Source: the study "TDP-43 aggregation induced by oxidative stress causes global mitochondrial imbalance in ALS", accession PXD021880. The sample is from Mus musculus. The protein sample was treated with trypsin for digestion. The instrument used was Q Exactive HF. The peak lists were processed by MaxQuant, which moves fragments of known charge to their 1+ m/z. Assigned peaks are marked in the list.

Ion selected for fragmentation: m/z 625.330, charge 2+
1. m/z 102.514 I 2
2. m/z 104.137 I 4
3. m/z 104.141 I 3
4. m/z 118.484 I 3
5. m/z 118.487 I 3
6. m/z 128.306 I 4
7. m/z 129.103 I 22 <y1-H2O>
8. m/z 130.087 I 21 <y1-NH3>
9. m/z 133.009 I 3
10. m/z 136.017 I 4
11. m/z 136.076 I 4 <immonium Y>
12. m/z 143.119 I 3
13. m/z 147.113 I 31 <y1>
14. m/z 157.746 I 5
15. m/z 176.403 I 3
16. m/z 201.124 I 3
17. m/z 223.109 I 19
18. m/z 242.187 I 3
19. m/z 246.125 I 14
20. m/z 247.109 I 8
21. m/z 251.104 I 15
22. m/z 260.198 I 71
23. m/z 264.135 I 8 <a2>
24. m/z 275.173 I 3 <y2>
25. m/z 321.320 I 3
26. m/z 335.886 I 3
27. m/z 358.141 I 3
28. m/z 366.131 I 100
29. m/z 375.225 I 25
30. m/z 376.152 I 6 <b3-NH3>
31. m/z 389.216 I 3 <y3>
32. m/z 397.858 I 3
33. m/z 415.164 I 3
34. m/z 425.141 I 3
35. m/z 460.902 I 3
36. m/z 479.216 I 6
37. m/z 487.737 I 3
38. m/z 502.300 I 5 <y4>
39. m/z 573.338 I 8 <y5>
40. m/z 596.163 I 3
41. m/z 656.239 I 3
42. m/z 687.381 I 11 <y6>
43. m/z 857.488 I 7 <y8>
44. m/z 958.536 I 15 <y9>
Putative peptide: QYTGINAINQK
How sure: 99%
Competing matches: none
Mods: none; Bonds covered: 8 of 10; Protein: Actin-related protein 3B (Actr3b, Q641P0); Residues: 255-265; Protein's organism: Mus musculus